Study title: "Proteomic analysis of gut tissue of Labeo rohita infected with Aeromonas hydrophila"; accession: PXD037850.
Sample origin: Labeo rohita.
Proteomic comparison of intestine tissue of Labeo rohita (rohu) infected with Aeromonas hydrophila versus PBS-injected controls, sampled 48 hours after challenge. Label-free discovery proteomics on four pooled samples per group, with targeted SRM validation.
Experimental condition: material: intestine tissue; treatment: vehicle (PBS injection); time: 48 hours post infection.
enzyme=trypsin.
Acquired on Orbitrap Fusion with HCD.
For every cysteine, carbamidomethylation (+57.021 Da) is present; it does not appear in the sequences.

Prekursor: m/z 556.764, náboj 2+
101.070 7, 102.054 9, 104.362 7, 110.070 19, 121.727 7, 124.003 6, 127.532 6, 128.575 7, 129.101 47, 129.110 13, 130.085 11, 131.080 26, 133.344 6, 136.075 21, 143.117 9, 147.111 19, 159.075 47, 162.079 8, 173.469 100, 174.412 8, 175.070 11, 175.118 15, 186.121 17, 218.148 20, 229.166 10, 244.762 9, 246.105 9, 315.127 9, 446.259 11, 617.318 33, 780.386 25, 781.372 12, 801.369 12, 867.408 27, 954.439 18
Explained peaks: y1 +K 147.11; y2 +A 218.15; y4 +VE 446.26; y6 +GN 617.32; y7 +Y 780.39; y8 +S 867.41; y9 +S 954.44; b2 +TG 159.08; b3 +S 246.11; y1-H2O 129.10; y1-NH3 130.09; b4-H2O 315.13; a2 131.08; internal SS 175.07; immonium E 102.05; immonium Y 136.08
Possible sequences:
1) TGSSYGNVEAK (prob. 0.99)
Modified residues: none
Molecular formula: C46H73N13O19
Theoretical neutral mass: 1111.5146 Da
Intensity explained: 55%
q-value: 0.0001
Protein match: 1-acyl-sn-glycerol-3-phosphate acyltransferase gamma-like isoform X1 (ROHU_016422, A0A498NKN5)
Species: Labeo rohita
Stretches of unproven order: T1-G2, G6-N7, V8-E9